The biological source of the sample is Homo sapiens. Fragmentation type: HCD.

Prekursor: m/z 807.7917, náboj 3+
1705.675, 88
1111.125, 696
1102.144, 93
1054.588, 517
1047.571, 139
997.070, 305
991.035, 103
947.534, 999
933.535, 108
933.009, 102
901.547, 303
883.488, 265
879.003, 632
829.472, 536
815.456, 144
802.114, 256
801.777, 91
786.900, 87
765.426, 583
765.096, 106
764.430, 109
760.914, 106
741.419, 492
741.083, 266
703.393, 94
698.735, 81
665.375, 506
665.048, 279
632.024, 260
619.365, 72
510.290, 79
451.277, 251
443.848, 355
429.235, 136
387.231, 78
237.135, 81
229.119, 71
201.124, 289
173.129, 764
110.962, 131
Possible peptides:
1) SILDVHVNVGGRSSVPGKMKGRK (90%)
Modifications: none | Mass error: +4.1 ppm | Share of listed intensity explained: 67%
Interpreted peaks: 619.365 [y5], 901.547 [y8], 451.277 [y8++], 829.472 [y16++], 879.003 [y17++], 947.534 [y18++], 997.070 [y19++], 1054.588 [y20++], 703.393 [y20+++], 1111.125 [y21++], 741.083 [y21+++], 201.124 [b2], 429.235 [b4], 764.430 [b7], 760.914 [b15++], 510.290 [b5-H2O], 173.129 [a2], 801.777 [precursor-H2O+++], 802.114 [precursor-NH3+++], 229.119 [internal LD], 237.135 [internal VH], 741.419 [y21+++ 13C]